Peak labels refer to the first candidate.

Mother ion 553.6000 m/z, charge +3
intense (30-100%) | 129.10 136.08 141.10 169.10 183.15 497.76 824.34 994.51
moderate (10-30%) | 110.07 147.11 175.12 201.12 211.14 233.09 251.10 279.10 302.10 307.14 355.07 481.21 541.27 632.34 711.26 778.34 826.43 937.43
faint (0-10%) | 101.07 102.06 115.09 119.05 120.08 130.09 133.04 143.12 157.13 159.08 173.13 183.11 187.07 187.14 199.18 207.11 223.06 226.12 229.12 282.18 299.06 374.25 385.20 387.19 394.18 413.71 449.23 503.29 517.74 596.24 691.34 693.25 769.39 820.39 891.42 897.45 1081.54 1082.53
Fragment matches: 102.06 imm E; 110.07 imm H; 136.08 imm Y; 141.10 internal PA-CO; 159.08 internal DA-CO; 169.10 internal PA; 173.13 internal LS-CO; 175.12 y1+; 183.11 internal LS-H2O; 187.07 internal DA; 201.12 internal LS; 226.12 internal PAG; 229.12 internal DL; 251.10 a2+; 279.10 b2+; 302.10 internal DAD; 374.25 y3+; 385.20 y6++; 387.19 internal ADLS; 413.71 y7++; 449.23 y8++; 497.76 y9++; 503.29 y4+; 541.27 y10++; 632.34 y5+; 769.39 y6+; 897.45 y8+; 994.51 y9+; 1081.54 y10+
Proposed sequence: YDADLSPAGHEEAKR (0.99)
Mods: none | Formula: C70H107N21O26 | Calculated monoisotopic mass: 1657.7696 Da | Cleavages seen: 10 of 14 | Neutral mass: 1657.778 Da | Order not fixed by the main ion series: Y1-D2, A3-L5, A13-K14

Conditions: The origin of the sample is Homo sapiens. Experimental condition: material: breast tumor biopsy tissue; clinical group: breast adenocarcinoma. Note that fragmentation was by HCD.